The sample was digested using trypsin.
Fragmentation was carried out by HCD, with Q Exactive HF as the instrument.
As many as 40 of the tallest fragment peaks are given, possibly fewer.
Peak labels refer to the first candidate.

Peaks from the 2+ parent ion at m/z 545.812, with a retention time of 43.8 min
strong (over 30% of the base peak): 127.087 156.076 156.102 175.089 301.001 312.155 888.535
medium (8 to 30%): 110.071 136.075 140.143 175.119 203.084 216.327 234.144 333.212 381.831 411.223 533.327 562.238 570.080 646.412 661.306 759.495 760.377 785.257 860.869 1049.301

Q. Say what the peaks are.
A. 175.089 a2, 203.084 b2, 234.144 y2, 333.212 y3, 533.327 y4, 646.412 y5, 759.495 y6, 888.535 y7

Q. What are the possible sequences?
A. AMELLK(+72.02)VSK
Conf.: high
Competing matches: n/a

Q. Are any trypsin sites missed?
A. None.

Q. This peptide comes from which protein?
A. 60S ribosomal protein L36 (LOC113218282, A0A6J1TS79, Frankliniella occidentalis), residues 69 to 77.

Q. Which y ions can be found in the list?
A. y2, y3, y4, y5, y6 and y7.